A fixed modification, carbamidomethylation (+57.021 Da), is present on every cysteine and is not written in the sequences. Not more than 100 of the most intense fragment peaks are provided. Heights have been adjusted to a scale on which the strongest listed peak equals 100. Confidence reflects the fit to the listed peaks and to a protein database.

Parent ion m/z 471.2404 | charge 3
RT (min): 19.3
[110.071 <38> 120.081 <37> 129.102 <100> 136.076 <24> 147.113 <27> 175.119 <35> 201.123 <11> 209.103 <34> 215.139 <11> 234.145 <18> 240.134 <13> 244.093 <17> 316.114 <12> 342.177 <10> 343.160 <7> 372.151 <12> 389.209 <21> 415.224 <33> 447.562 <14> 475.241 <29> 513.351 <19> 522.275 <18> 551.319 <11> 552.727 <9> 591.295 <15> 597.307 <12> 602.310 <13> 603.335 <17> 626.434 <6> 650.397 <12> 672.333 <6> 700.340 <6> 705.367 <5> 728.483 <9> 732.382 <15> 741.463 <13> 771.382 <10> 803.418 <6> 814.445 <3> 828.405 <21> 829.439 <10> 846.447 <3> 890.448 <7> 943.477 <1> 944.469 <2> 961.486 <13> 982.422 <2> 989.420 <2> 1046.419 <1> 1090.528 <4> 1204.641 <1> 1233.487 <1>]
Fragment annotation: 175.12 (y1 +R) | 475.24 (y3 +WN) | 603.34 (y4 +K) | 732.38 (y5 +E) | 803.42 (y6 +A) | 890.45 (y7 +S) | 961.49 (y8 +A) | 1090.53 (y9 +E) | 602.31 (y10(2+) +L) | 447.56 (y11(3+) +H) | 209.10 (b2 +AH) | 943.48 (y8-H2O) | 591.30 (b6-H2O) | 110.07 (immonium H)
Candidates, best first:
- AHLEASAEKWNR (prob. 0.99)
Bonds covered: 10 of 11
Protein: Utrophin (UTRN, P46939)
Location: 2552-2563
Protein's organism: Homo sapiens
Precursor neutral mass: 1410.699 Da
Residues whose order the peaks leave open: W10-N11

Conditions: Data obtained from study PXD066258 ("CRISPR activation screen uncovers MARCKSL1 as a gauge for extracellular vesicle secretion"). The origin of the sample is Homo sapiens. The protease here was trypsin. The fragments were produced by HCD.